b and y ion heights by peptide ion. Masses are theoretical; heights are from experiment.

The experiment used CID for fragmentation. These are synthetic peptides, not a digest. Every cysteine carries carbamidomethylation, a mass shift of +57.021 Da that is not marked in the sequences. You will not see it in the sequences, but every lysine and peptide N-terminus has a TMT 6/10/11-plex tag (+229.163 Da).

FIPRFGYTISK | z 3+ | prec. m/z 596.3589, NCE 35
m/z 288.6996 intensidad 2 [y3 2+]; m/z 372.2419 intensidad 36 [b4 2+]; m/z 376.2757 intensidad 30 [y1]
m/z 377.2386 intensidad 24 [b1]; m/z 420.7551 intensidad 2 [y5 2+]; m/z 445.7761 intensidad 3 [b5 2+]
m/z 449.2658 intensidad 3 [y6 2+]; m/z 463.3078 intensidad 100 [y2]; m/z 474.2869 intensidad 10 [b6 2+]
m/z 490.3227 intensidad 50 [b2]; m/z 522.8000 intensidad 2 [y7 2+]; m/z 555.8185 intensidad 14 [b7 2+]
m/z 576.3918 intensidad 60 [y3]; m/z 606.3423 intensidad 15 [b8 2+]; m/z 649.3770 intensidad 59 [y9 2+]
m/z 662.8844 intensidad 8 [b9 2+]; m/z 677.4395 intensidad 43 [y4]; m/z 706.4004 intensidad 63 [b10 2+]
m/z 743.4766 intensidad 3 [b4]; m/z 840.5028 intensidad 6 [y5]; m/z 897.5243 intensidad 11 [y6]
m/z 947.5665 intensidad 1 [b6]; m/z 1044.5928 intensidad 15 [y7]; m/z 1110.6298 intensidad 1 [b7]
m/z 1211.6775 intensidad 3 [b8]; m/z 1297.7466 intensidad 1 [y9]; m/z 1324.7615 intensidad 2 [b9]

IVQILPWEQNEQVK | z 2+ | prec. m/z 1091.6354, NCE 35
m/z 343.2543 intensidad 6 [b1]; m/z 376.2757 intensidad 4 [y1]; m/z 442.3227 intensidad 12 [b2]
m/z 475.3441 intensidad 2 [y2]; m/z 570.3813 intensidad 45 [b3]; m/z 603.4027 intensidad 6 [y3]
m/z 683.4653 intensidad 43 [b4]; m/z 693.8644 intensidad 5 [y9 2+]; m/z 732.4453 intensidad 10 [y4]
m/z 750.4064 intensidad 2 [y10 2+]; m/z 796.5494 intensidad 66 [b5]; m/z 806.9484 intensidad 1 [y11 2+]
m/z 846.4882 intensidad 10 [y5]; m/z 870.9777 intensidad 6 [y12 2+]; m/z 893.6022 intensidad 2 [b6]
m/z 920.5120 intensidad 3 [y13 2+]; m/z 974.5468 intensidad 12 [y6]; m/z 1079.6815 intensidad 4 [b7]
m/z 1103.5895 intensidad 4 [y7]; m/z 1208.7241 intensidad 4 [b8]; m/z 1289.6687 intensidad 5 [y8]
m/z 1336.7826 intensidad 4 [b9]; m/z 1386.7214 intensidad 100 [y9]; m/z 1450.8256 intensidad 2 [b10]
m/z 1499.8055 intensidad 28 [y10]; m/z 1579.8682 intensidad 2 [b11]; m/z 1612.8896 intensidad 7 [y11]
m/z 1707.9268 intensidad 4 [b12]; m/z 1740.9482 intensidad 4 [y12]; m/z 1806.9951 intensidad 4 [b13]
m/z 1840.0166 intensidad 6 [y13]

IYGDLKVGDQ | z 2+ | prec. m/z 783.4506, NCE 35
m/z 343.2543 intensidad 12 [b1]; m/z 444.7712 intensidad 2 [y6 2+]; m/z 506.3176 intensidad 5 [b2]
m/z 530.7955 intensidad 2 [y8 2+]; m/z 563.3391 intensidad 3 [b3]; m/z 574.8576 intensidad 14 [b6 2+]
m/z 612.3271 intensidad 2 [y9 2+]; m/z 624.3918 intensidad 17 [b7 2+]; m/z 652.9026 intensidad 9 [b8 2+]
m/z 678.3660 intensidad 33 [b4]; m/z 710.4160 intensidad 100 [b9 2+]; m/z 791.4501 intensidad 1 [b5]
m/z 888.5352 intensidad 27 [y6]; m/z 1003.5621 intensidad 4 [y7]; m/z 1060.5836 intensidad 7 [y8]
m/z 1223.6470 intensidad 16 [y9]

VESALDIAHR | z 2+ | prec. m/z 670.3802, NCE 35
m/z 312.1779 intensidad 1 [y2]; m/z 329.2386 intensidad 7 [b1]; m/z 383.2150 intensidad 3 [y3]
m/z 458.2812 intensidad 13 [b2]; m/z 496.2990 intensidad 92 [y4]; m/z 506.2645 intensidad 1 [y9 2+]
m/z 545.3132 intensidad 5 [b3]; m/z 583.3243 intensidad 5 [b9 2+]; m/z 611.3260 intensidad 5 [y5]
m/z 616.3503 intensidad 9 [b4]; m/z 724.4100 intensidad 5 [y6]; m/z 729.4344 intensidad 5 [b5]
m/z 795.4471 intensidad 3 [y7]; m/z 844.4614 intensidad 100 [b6]; m/z 882.4792 intensidad 17 [y8]
m/z 957.5454 intensidad 9 [b7]; m/z 1011.5218 intensidad 13 [y9]; m/z 1028.5825 intensidad 17 [b8]
m/z 1165.6415 intensidad 11 [b9]

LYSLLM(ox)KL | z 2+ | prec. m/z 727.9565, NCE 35
m/z 343.2543 intensidad 58 [b1]; m/z 489.3598 intensidad 31 [y2]; m/z 506.3176 intensidad 46 [b2]
m/z 556.8330 intensidad 3 [y7 2+]; m/z 593.3496 intensidad 39 [b3]; m/z 636.3952 intensidad 25 [y3]
m/z 662.4092 intensidad 100 [b7 2+]; m/z 706.4337 intensidad 57 [b4]; m/z 749.4792 intensidad 24 [y4]
m/z 819.5178 intensidad 65 [b5]; m/z 862.5634 intensidad 18 [y5]; m/z 949.5953 intensidad 47 [y6]
m/z 966.5532 intensidad 16 [b6]; m/z 1112.6587 intensidad 66 [y7]

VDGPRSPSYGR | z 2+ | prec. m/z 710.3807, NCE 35
m/z 329.2386 intensidad 4 [b1]; m/z 444.2656 intensidad 52 [b2]; m/z 488.7516 intensidad 100 [y9 2+]
m/z 501.2870 intensidad 1 [b3]; m/z 513.2825 intensidad 1 [b8 2+]; m/z 546.2651 intensidad 2 [y10 2+]
m/z 579.2885 intensidad 6 [y5]; m/z 623.3249 intensidad 4 [b10 2+]; m/z 666.3206 intensidad 12 [y6]
m/z 754.4409 intensidad 2 [b5]; m/z 976.4959 intensidad 33 [y9]; m/z 1245.6425 intensidad 4 [b10]

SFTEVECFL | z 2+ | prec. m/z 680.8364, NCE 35
m/z 279.1703 intensidad 32 [y2]; m/z 439.2010 intensidad 41 [y3]; m/z 464.2707 intensidad 9 [b2]
m/z 565.3184 intensidad 14 [b3]; m/z 568.2436 intensidad 91 [y4]; m/z 694.3609 intensidad 18 [b4]
m/z 793.4293 intensidad 82 [b5]; m/z 897.4022 intensidad 9 [y7]; m/z 922.4719 intensidad 73 [b6]
m/z 1082.5026 intensidad 100 [b7]; m/z 1229.5710 intensidad 5 [b8]

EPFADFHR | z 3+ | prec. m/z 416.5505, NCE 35
m/z 156.5926 intensidad 14 [y2 2+]; m/z 175.1190 intensidad 15 [y1]; m/z 230.1268 intensidad 78 [y3 2+]
m/z 287.6403 intensidad 62 [y4 2+]; m/z 312.1779 intensidad 41 [y2]; m/z 323.1588 intensidad 55 [y5 2+]
m/z 359.2128 intensidad 36 [b1]; m/z 396.6930 intensidad 6 [y6 2+]; m/z 445.2194 intensidad 16 [y7 2+]
m/z 456.2656 intensidad 74 [b2]; m/z 459.2463 intensidad 51 [y3]; m/z 537.2663 intensidad 16 [b7 2+]
m/z 574.2732 intensidad 100 [y4]; m/z 603.3340 intensidad 100 [b3]; m/z 645.3104 intensidad 61 [y5]
m/z 674.3711 intensidad 28 [b4]; m/z 789.3980 intensidad 41 [b5]; m/z 792.3787 intensidad 2 [y6]
m/z 936.4664 intensidad 6 [b6]

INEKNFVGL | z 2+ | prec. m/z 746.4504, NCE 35
m/z 343.2543 intensidad 6 [b1]; m/z 457.2972 intensidad 3 [b2]; m/z 472.3025 intensidad 6 [b4 2+]
m/z 529.3240 intensidad 19 [b5 2+]; m/z 586.3398 intensidad 8 [b3]; m/z 602.8582 intensidad 61 [b6 2+]
m/z 652.3923 intensidad 100 [b7 2+]; m/z 680.9031 intensidad 25 [b8 2+]; m/z 906.5610 intensidad 9 [y6]
m/z 943.5977 intensidad 2 [b4]; m/z 1035.6036 intensidad 2 [y7]; m/z 1057.6406 intensidad 1 [b5]
m/z 1149.6465 intensidad 14 [y8]; m/z 1204.7090 intensidad 1 [b6]

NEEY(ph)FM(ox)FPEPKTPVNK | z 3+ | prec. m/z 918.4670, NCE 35
m/z 344.2131 intensidad 5 [b1]; m/z 376.2757 intensidad 13 [y1]; m/z 473.2557 intensidad 12 [b2]
m/z 490.3187 intensidad 8 [y2]; m/z 572.8763 intensidad 2 [y6 2+]; m/z 589.3871 intensidad 2 [y3]
m/z 602.2983 intensidad 10 [b3]; m/z 621.4027 intensidad 100 [y7 2+]; m/z 685.9240 intensidad 3 [y8 2+]
m/z 686.4398 intensidad 41 [y4]; m/z 734.4504 intensidad 52 [y9 2+]; m/z 787.4875 intensidad 21 [y5]
m/z 807.9846 intensidad 26 [y10 2+]; m/z 845.3280 intensidad 16 [b4]; m/z 881.5023 intensidad 7 [y11 2+]
m/z 955.0365 intensidad 4 [y12 2+]; m/z 983.9567 intensidad 13 [b11 2+]; m/z 992.3964 intensidad 10 [b5]
m/z 1034.4806 intensidad 5 [b12 2+]; m/z 1076.5514 intensidad 6 [y13 2+]; m/z 1132.5411 intensidad 8 [b14 2+]
m/z 1139.4318 intensidad 8 [b6]; m/z 1141.0726 intensidad 6 [y14 2+]; m/z 1144.7454 intensidad 2 [y6]
m/z 1189.5626 intensidad 5 [b15 2+]; m/z 1205.5940 intensidad 2 [y15 2+]; m/z 1241.7982 intensidad 13 [y7]
m/z 1286.5002 intensidad 22 [b7]; m/z 1370.8408 intensidad 2 [y8]; m/z 1467.8936 intensidad 4 [y9]
m/z 1512.5956 intensidad 20 [b9]; m/z 1614.9619 intensidad 1 [y10]

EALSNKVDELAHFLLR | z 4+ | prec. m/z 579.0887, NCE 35
m/z 175.1190 intensidad 2 [y1]; m/z 288.2030 intensidad 3 [y2]; m/z 343.2108 intensidad 35 [y5 2+]
m/z 359.2128 intensidad 3 [b1]; m/z 378.7294 intensidad 9 [y6 2+]; m/z 401.2871 intensidad 27 [y3]
m/z 430.2499 intensidad 7 [b2]; m/z 435.2714 intensidad 19 [y7 2+]; m/z 499.7927 intensidad 27 [y8 2+]
m/z 523.9820 intensidad 2 [y11 3+]; m/z 543.3340 intensidad 19 [b3]; m/z 548.3555 intensidad 72 [y4]
m/z 551.3370 intensidad 38 [b6 2+]; m/z 557.3062 intensidad 6 [y9 2+]; m/z 561.9963 intensidad 4 [y12 3+]
m/z 589.3331 intensidad 25 [b12 3+]; m/z 600.8713 intensidad 34 [b7 2+]; m/z 606.8404 intensidad 2 [y10 2+]
m/z 628.7017 intensidad 5 [y14 3+]; m/z 630.3660 intensidad 4 [b4]; m/z 638.3560 intensidad 19 [b13 3+]
m/z 652.3807 intensidad 3 [y15 3+]; m/z 658.3847 intensidad 100 [b8 2+]; m/z 676.0507 intensidad 18 [b14 3+]
m/z 685.4144 intensidad 57 [y5]; m/z 713.7453 intensidad 9 [b15 3+]; m/z 722.9060 intensidad 81 [b9 2+]
m/z 744.4089 intensidad 1 [b5]; m/z 756.4515 intensidad 28 [y6]; m/z 779.4481 intensidad 57 [b10 2+]
m/z 785.4694 intensidad 2 [y11 2+]; m/z 814.9666 intensidad 76 [b11 2+]; m/z 842.4908 intensidad 1 [y12 2+]
m/z 869.5356 intensidad 5 [y7]; m/z 883.4961 intensidad 2 [b12 2+]; m/z 886.0068 intensidad 2 [y13 2+]
m/z 998.5782 intensidad 3 [y8]; m/z 1113.6051 intensidad 3 [y9]

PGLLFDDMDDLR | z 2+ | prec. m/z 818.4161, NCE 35
m/z 288.2030 intensidad 54 [y2]; m/z 384.2444 intensidad 6 [b2]; m/z 403.2299 intensidad 12 [y3]
m/z 497.3285 intensidad 15 [b3]; m/z 513.7135 intensidad 2 [y8 2+]; m/z 518.2569 intensidad 1 [y4]
m/z 570.2555 intensidad 2 [y9 2+]; m/z 610.4125 intensidad 15 [b4]; m/z 626.7975 intensidad 3 [y10 2+]
m/z 649.2974 intensidad 44 [y5]; m/z 655.3083 intensidad 2 [y11 2+]; m/z 757.4810 intensidad 9 [b5]
m/z 764.3243 intensidad 36 [y6]; m/z 872.5079 intensidad 43 [b6]; m/z 879.3513 intensidad 5 [y7]
m/z 987.5349 intensidad 53 [b7]; m/z 1026.4197 intensidad 13 [y8]; m/z 1118.5753 intensidad 4 [b8]
m/z 1139.5038 intensidad 11 [y9]; m/z 1233.6023 intensidad 24 [b9]; m/z 1252.5878 intensidad 3 [y10]
m/z 1309.6093 intensidad 3 [y11]; m/z 1348.6293 intensidad 100 [b10]; m/z 1461.7133 intensidad 8 [b11]